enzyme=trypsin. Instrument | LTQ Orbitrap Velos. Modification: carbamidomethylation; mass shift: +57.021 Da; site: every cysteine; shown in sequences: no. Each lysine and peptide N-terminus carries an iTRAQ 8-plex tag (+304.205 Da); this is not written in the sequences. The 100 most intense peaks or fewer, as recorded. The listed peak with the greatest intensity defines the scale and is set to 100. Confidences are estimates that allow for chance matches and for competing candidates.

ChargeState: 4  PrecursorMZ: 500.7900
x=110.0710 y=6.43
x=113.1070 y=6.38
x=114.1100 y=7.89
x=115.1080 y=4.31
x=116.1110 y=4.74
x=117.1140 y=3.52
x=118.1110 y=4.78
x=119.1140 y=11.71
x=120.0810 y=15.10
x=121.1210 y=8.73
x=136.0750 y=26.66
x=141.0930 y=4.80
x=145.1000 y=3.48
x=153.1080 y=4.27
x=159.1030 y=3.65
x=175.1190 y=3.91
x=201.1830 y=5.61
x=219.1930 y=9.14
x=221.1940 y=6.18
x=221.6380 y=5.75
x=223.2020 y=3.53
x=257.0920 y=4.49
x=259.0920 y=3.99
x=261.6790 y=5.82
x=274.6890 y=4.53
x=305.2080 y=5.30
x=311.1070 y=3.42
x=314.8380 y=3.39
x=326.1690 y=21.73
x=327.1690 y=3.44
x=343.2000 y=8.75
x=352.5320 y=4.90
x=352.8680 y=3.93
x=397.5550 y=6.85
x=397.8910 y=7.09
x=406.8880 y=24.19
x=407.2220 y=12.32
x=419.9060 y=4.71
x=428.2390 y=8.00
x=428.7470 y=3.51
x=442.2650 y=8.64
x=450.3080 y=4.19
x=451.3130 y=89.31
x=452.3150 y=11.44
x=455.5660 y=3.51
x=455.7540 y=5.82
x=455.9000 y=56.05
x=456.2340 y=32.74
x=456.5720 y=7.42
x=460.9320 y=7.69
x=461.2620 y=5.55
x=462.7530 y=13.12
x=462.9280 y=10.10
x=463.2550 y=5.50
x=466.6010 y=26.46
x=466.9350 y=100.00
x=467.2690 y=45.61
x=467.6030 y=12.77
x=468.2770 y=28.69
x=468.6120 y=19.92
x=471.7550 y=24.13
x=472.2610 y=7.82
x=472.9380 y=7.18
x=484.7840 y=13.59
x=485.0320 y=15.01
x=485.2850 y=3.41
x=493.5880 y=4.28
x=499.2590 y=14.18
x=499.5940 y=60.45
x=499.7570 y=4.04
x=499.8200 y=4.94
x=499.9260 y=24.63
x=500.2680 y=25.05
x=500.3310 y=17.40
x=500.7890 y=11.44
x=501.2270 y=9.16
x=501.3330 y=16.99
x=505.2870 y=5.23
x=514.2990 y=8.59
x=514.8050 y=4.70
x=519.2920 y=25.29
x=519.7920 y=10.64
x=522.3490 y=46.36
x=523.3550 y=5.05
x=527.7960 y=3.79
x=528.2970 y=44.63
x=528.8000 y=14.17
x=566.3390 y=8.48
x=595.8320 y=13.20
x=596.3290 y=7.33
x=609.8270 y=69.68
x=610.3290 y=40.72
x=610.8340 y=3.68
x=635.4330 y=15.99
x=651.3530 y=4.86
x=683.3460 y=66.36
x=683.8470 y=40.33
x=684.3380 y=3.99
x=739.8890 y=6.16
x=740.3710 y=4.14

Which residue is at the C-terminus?
Lysine, K.

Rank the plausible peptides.
HIYHSLYM(+15.99)LAK
Match probability: 90%

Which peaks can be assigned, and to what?
mz,ion
451.3130,y1
522.3490,y2
261.6790,y2^2
635.4330,y3
442.2650,b1
221.6380,b1^2
428.2390,b4^2
471.7550,b5^2
314.8380,b5^3
528.2970,b6^2
352.5320,b6^3
609.8270,b7^2
406.8880,b7^3
683.3460,b8^2
455.9000,b8^3
739.8890,b9^2
493.5880,b9^3
462.7530,b5-H2O^2
519.2920,b6-H2O^2
484.7840,parent-CH4SO^4
110.0710,immonium H
136.0750,immonium Y
305.2080,whole tag
113.1070,reporter ion
114.1100,reporter ion
115.1080,reporter ion
116.1110,reporter ion
117.1140,reporter ion
118.1110,reporter ion
119.1140,reporter ion
121.1210,reporter ion
352.8680,b6^3 13C
407.2220,b7^3 13C
452.3150,y1 13C
456.2340,b8^3 13C
456.5720,b8^3 13C2
463.2550,b5-H2O^2 13C
472.2610,b5^2 13C
485.0320,parent-CH4SO^4 13C
485.2850,parent-CH4SO^4 13C2
519.7920,b6-H2O^2 13C
523.3550,y2 13C
528.8000,b6^2 13C
610.3290,b7^2 13C
610.8340,b7^2 13C2
683.8470,b8^2 13C

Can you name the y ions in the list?
y1, y2 and y3.

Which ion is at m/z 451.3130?
The peak at m/z 451.3130 belongs to y1, i.e. the last residue (K), charge 1+.

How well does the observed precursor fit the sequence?
Theoretical m/z = 500.7866, thus error = +6.7 ppm.

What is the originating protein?
Ribosomal protein L19 (PHATRDRAFT_30262, B7GAA5), residues 119 to 129.